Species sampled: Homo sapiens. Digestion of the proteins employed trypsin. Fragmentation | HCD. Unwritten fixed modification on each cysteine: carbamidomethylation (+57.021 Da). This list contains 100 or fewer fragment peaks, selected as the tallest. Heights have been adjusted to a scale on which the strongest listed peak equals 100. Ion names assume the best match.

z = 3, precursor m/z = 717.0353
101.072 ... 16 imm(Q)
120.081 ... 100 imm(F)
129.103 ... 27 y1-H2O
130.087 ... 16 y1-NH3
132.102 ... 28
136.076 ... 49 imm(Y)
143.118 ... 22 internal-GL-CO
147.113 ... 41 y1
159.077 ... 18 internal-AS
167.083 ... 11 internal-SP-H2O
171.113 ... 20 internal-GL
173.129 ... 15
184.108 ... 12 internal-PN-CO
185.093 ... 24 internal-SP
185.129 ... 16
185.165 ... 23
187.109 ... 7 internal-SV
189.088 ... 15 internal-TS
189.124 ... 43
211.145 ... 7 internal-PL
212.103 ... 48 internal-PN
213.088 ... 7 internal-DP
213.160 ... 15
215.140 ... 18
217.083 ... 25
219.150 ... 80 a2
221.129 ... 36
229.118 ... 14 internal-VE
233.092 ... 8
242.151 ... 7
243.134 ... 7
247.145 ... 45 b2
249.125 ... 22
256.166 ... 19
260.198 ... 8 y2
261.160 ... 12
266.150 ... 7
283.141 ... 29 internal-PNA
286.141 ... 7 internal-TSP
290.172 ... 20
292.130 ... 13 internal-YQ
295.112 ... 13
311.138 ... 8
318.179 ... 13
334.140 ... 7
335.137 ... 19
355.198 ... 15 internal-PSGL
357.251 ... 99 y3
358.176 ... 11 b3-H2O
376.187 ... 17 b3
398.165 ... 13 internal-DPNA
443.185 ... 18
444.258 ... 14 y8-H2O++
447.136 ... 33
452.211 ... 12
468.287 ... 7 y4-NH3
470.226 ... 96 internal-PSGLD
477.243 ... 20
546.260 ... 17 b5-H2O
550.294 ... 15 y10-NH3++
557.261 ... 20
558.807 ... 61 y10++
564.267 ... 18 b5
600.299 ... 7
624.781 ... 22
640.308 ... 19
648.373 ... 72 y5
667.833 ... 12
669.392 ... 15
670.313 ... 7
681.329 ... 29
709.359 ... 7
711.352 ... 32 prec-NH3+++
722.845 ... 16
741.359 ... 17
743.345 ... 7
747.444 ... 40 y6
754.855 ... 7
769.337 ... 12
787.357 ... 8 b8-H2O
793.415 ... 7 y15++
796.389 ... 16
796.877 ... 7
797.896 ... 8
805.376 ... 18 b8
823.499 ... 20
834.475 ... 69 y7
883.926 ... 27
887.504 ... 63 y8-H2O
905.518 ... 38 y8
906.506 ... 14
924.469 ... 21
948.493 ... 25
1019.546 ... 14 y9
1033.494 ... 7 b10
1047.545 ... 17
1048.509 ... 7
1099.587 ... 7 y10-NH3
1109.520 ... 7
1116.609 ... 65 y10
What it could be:
#1 FVETSPSGLDPNASVYQPLK: 99%
PTMs: none; Molecular formula: C97H149N23O32; Share of listed intensity explained: 64%; Backbone bonds with an ion: 13 of 19; Protein: Macoilin (MACO1, Q8N5G2); Residues: 644-663; Organism: Homo sapiens; Precursor neutral mass: 2148.084 Da